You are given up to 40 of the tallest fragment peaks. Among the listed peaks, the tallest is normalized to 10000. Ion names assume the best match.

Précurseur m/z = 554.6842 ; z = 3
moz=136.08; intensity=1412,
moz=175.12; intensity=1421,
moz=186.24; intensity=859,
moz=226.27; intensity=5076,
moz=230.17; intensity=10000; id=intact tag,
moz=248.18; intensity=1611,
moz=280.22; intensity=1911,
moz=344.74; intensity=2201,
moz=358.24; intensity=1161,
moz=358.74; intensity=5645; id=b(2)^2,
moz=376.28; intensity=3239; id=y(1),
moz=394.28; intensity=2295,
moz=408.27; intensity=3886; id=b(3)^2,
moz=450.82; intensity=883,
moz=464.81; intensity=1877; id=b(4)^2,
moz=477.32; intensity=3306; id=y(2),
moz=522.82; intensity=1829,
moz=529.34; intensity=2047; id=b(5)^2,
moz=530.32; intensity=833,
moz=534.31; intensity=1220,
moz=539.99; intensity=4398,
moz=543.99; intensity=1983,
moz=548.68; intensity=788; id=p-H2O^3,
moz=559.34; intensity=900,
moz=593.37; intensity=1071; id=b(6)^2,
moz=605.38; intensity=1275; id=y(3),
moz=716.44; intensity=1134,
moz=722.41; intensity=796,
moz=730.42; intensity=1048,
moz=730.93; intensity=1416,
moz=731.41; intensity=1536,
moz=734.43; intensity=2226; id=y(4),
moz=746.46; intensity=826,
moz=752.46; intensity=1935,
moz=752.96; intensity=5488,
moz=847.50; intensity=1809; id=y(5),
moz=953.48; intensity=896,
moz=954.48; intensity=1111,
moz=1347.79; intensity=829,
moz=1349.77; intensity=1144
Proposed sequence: [+229.1629]-K[+229.1629]EVIEQTK[+229.1629] - 99%
Mods: a TMT 6/10/11-plex tag on the N-terminus, a TMT 6/10/11-plex tag on K1 and a TMT 6/10/11-plex tag on K8
Molecular formula: C66[13C]12H135N14[15N]3O21
Monoisotopic mass: 1661.0332 Da
Precursor mass error: -1.5 ppm
Protein match: Nuclear receptor coactivator 4 (NCOA4, Q13772)
Species: Homo sapiens
Neutral mass: 1661.031 Da
Stretches of unproven order: K1-E2

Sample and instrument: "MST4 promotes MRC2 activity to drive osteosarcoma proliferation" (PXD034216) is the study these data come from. The biological material was derived from Homo sapiens. Conditions of this sample: strain: SaOS-2; material: osteosarcoma cells; tmt mix: MST4 overexpression and empty vector control, three replicates each. Proteolytic enzyme: trypsin. Instrument and fragmentation method: Orbitrap Fusion, HCD.